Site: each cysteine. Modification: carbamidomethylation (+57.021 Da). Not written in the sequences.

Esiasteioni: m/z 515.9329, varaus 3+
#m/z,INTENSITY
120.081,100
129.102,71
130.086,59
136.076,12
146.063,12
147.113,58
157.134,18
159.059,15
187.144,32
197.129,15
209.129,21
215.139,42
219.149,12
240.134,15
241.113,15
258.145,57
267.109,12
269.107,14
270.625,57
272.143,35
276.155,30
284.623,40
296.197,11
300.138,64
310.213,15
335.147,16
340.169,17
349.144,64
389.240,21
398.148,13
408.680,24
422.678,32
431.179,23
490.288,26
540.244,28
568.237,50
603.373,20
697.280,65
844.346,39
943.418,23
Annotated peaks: y1 +K 147.113, y2 +E 276.155, y3 +L 389.240, y4 +T 490.288, y5 +L 603.373, b2 +[Delta:H(2)C(2)]-IC 300.138, b3 +M 431.179, b4 +H 568.237, b4(2+) 284.623, b5 +E 697.280, b5(2+) 349.144, b6 +F 844.346, b6(2+) 422.678, b7 +V 943.418, y1-18 129.102, y1-17 130.086, y2-18 258.145, a2 272.143, a4 540.244, internal LT-28 187.144, internal LT-18 197.129, internal LT 215.139, internal MH-28 241.113, internal HE 267.109, internal MH 269.107, internal MHE 398.148, immonium F 120.081
Sequences that fit: {"[Delta:H(2)C(2)]-ICMHEFVLTLEK": 0.90}
Modified residues: an acetaldehyde adduct on the N-terminus
Precursor mass error: +2.4 ppm
Intensity explained: 81%
Species: Treponema denticola
Observed mass: 1544.777 Da
Stretches of unproven order: I1-C2

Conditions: Source organism: Treponema denticola ATCC 35405. Recorded for this sample: strain: ATCC 35405. Digested with trypsin. Instrument used: Q Exactive. Fragmentation used: HCD.